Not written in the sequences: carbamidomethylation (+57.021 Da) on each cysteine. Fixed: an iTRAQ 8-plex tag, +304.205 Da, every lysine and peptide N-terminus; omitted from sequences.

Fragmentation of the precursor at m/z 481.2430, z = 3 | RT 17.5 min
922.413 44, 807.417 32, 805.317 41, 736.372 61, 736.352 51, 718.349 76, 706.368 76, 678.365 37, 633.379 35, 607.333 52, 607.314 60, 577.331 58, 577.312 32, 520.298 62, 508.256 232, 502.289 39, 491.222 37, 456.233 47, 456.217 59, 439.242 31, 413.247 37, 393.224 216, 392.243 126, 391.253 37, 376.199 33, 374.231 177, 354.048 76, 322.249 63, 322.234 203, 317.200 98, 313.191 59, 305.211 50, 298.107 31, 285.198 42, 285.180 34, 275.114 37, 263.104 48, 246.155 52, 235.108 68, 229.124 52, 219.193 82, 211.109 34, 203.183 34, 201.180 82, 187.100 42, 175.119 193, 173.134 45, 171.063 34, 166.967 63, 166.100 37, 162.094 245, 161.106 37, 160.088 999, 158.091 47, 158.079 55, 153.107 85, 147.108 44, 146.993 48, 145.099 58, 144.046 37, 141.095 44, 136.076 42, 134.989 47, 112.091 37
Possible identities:
- SQGEEVDFAR (0.99)
Molecular formula: C54[13C]7H96N17[15N]O22
Precursor mass error: -5.5 ppm
Share of listed intensity explained: 28%
Cleavages seen: 9 of 9
Stretches of unproven order: none
Peak labels:
ion	m/z
y1-NH3	158.091
y1	175.119
y2	246.155
intact tag	305.211
y3-NH3	376.199
b1	392.243
y3	393.224
y4-NH3	491.222
b2-H2O	502.289
y4	508.256
b2	520.298
b3	577.331
y5	607.314
b4	706.368
y6-H2O	718.349
y6	736.372
y8	922.413

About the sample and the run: The sample is from Mus musculus. Sample details: material: cultured fibroblast cells; time: 24 h treatment; medium: DMEM with 10% fetal bovine serum; mixed in run: normal NIH-3T3 and Ras-transformed NIH-3T3 cells treated with vehicle (DMSO), geldanamycin, PU-H71 or pochoxime A. The digesting enzyme was trypsin. Mass spectrometer used: TripleTOF 5600.